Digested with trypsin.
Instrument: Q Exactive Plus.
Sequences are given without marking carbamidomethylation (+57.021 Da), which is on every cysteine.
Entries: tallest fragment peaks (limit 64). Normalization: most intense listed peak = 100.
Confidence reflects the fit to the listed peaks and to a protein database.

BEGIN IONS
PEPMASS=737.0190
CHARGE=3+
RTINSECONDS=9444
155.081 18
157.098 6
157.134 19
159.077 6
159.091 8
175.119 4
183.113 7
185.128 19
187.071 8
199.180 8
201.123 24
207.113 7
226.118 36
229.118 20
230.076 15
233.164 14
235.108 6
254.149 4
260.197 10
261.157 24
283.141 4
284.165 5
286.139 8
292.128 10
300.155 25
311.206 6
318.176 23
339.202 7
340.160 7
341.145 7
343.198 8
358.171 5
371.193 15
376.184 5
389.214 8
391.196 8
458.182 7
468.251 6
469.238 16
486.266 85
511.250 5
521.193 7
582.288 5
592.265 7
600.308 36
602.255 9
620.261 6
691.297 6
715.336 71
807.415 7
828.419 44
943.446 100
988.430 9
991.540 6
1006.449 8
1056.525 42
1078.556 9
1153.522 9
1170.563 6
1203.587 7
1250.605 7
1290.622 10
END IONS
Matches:
#1 GGDSGFVADLSFLDLDNPAGNK | firm
PTMs: none
Share of listed intensity explained: 76%
Cleavages seen: 15 of 21
Neutral mass: 2208.035 Da
Annotation: internal-AD-CO = 159.077, internal-LS-H2O = 183.113, internal-AD = 187.071, internal-LS = 201.123, internal-SF-CO = 207.113, internal-PAG = 226.118, internal-DL = 229.118, b3 = 230.076, internal-SF = 235.108, y2 = 261.157, internal-NPA = 283.141, internal-VAD = 286.139, internal-SGF = 292.128, internal-ADL = 300.155, y3 = 318.176, internal-NPAG = 340.160, y7 2+ = 358.171, internal-FLD = 376.184, y4 = 389.214, internal-SGFV = 391.196, y5-NH3 = 469.238, y5 = 486.266, b6 = 521.193, y6 = 600.308, b7-H2O = 602.255, b7 = 620.261, b8 = 691.297, y7 = 715.336, y8 = 828.419, y9 = 943.446, b11-H2O = 988.430, b11 = 1006.449, y10 = 1056.525, b12 = 1153.522, y11 = 1203.587, y12 = 1290.622